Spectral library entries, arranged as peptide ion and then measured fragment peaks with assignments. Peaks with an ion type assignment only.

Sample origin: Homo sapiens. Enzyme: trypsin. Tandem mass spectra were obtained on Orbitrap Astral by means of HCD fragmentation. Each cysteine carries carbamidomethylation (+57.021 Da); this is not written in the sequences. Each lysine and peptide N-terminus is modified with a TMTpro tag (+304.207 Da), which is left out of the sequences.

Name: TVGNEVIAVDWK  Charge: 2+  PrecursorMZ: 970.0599
	159.094/42 <Imm-W>
	305.215/65 <cleaved tag>
	406.262/100 <b1>
	451.321/30 <y1>
	637.397/86 <y2>
	676.394/81 <b4>
	752.427/50 <y3>
	805.434/64 <b5>
	851.492/32 <y4>
	904.500/36 <b6>
	1088.621/35 <b8>
Reliability: 99%